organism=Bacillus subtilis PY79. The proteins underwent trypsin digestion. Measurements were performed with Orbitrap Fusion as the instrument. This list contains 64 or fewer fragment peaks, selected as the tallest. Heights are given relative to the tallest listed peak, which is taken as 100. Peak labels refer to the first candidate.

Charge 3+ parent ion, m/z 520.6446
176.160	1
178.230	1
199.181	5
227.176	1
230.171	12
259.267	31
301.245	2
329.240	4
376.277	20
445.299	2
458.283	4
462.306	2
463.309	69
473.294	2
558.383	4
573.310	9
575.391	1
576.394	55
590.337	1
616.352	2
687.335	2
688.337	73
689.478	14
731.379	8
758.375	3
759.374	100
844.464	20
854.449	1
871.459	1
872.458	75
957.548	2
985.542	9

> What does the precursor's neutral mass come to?
Neutral mass: 1558.912 Da; formula: (m/z − 1.00728) × 3.

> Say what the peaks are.
b5	759.374
b4	688.337
y1	376.277
cleaved tag	230.171
b3	573.310
a5	731.379
b1	329.240
a1	301.245
y9(2+)	616.352

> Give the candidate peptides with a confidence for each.
[TMT6plex]-VN[Deamidated]EDAVRGLK[TMT6plex]
Confidence: 0.95

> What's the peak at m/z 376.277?
The annotation at m/z 376.277 is y1, which stands for the last residue (K), charge 1+.

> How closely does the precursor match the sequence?
Theory gives m/z 520.6434; the error is then +2.3 ppm.

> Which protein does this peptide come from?
Putative HMP/thiamine-binding protein YkoF (ykoF, O34911), residues 103 to 112.

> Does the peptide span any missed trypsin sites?
Missed after R7; count 1.